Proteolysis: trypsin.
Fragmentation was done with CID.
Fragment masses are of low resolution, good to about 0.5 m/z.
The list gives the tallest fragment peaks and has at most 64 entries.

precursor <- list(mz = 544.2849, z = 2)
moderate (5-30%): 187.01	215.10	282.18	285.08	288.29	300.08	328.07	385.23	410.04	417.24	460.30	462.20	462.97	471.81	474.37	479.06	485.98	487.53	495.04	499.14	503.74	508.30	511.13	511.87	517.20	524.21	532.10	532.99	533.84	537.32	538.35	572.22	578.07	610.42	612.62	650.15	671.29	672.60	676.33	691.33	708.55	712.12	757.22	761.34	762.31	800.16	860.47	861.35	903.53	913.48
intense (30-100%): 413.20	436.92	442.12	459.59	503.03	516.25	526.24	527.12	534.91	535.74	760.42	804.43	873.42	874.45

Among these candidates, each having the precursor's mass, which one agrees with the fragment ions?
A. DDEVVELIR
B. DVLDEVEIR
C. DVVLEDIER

Candidate B, DVLDEVEIR. The number of matched b and y ions is 4 for A, 12 for B and 7 for C.

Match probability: 0.98
Explained peaks:
m/z 187.01: a2
m/z 215.10: b2
m/z 288.29: y2
m/z 328.07: b3
m/z 417.24: y3
m/z 516.25: y4
m/z 517.20: y4 isotope
m/z 572.22: b5
m/z 671.29: b6
m/z 760.42: y6
m/z 761.34: y6 isotope
m/z 873.42: y7
m/z 874.45: y7 isotope
m/z 913.48: b8